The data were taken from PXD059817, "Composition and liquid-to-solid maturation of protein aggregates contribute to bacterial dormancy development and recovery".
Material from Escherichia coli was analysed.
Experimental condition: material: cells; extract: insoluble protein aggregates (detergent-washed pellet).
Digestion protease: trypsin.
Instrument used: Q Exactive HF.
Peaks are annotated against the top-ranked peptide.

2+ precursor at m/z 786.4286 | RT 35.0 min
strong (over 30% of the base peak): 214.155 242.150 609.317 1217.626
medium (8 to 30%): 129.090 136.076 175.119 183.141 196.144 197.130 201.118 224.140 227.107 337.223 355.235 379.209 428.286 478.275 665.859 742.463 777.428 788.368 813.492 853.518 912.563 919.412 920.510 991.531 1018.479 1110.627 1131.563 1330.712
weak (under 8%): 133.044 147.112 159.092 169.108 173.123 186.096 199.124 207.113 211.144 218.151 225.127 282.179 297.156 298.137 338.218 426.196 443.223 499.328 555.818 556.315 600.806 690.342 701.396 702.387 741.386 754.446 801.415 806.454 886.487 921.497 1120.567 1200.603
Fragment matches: 175.119 y1 +R; 379.209 y3 +GF; 478.275 y4 +V; 806.454 y7 +SQI; 991.531 y9 +AN; 1120.567 y10 +E; 1217.626 y11 +P; 609.317 y11(2+); 1330.712 y12 +L; 665.859 y12(2+); 242.150 b2 +QI; 355.235 b3 +L; 702.387 y6-17; 1200.603 y11-17; 600.806 y11-17(2+); 224.140 b2-18; 337.223 b3-18; 214.155 a2; 777.428 parent-18(2+); 211.144 internal LP; 443.223 internal NSQI
Proposed peptide: QILPEANSQIVGFR (prob. 0.99)
Chemical formula: C70H114N20O21
Theoretical neutral mass: 1570.8467 Da
Precursor error: -2.6 ppm
Cleavages seen: 8 of 13
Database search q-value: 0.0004
Source protein: ADP-L-glycero-D-manno-heptose-6-epimerase (hldD, P67911)
Organism: Escherichia coli
Neutral mass: 1570.843 Da